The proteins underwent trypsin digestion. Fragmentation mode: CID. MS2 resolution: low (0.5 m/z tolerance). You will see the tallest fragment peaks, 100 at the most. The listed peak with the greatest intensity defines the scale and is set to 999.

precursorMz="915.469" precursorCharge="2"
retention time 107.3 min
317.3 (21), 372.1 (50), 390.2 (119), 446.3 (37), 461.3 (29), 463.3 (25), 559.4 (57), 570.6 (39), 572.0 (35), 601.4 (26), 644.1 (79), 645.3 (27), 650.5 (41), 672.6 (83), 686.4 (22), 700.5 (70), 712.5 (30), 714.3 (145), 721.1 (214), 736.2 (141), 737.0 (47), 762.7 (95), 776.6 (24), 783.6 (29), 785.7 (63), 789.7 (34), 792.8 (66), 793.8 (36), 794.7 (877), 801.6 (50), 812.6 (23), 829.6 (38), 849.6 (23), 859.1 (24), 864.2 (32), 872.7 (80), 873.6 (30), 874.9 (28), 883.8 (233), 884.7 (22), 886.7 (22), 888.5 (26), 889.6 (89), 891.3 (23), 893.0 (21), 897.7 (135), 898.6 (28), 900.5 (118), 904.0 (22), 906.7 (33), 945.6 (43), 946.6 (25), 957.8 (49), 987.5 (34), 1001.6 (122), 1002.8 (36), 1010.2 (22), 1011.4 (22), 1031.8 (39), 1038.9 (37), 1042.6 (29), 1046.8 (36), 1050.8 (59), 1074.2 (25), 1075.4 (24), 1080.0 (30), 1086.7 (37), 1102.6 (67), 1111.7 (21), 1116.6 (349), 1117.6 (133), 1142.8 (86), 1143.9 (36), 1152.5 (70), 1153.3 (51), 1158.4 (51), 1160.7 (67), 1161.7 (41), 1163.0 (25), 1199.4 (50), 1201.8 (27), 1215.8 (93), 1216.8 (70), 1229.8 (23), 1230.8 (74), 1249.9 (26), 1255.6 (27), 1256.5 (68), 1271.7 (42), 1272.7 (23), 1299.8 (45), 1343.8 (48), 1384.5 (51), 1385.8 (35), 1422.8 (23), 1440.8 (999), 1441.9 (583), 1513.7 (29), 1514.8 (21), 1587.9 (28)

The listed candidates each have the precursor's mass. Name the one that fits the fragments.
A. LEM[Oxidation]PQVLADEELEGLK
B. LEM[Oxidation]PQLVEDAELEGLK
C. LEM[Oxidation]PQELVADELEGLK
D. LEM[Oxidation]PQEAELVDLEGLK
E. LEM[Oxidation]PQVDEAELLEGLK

E = LEM[Oxidation]PQVDEAELLEGLK. Tally of matched b and y ions: 19 for A, 18 for B, 18 for C, 17 for D and 22 for E.

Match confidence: confident
Labelled peaks: 317.3 is y3; 372.1 is b3-H2O; 390.2 is b3; 446.3 is y4; 559.4 is y5; 672.6 is y6; 686.4 is a6; 714.3 is b6; 721.1 is y13^2; 783.6 is y7-H2O; 794.7 is y14^2; 812.6 is b7-NH3; 829.6 is b7; 872.7 is y8; 873.6 is y8 M+1; 1001.6 is y9; 1002.8 is y9 M+1; 1116.6 is y10; 1117.6 is y10 M+1; 1215.8 is y11; 1216.8 is y11 M+1; 1271.7 is b11; 1272.7 is b11 M+1; 1343.8 is y12; 1422.8 is y13-H2O; 1440.8 is y13; 1441.9 is y13 M+1; 1513.7 is b13; 1514.8 is b13 M+1; 1587.9 is y14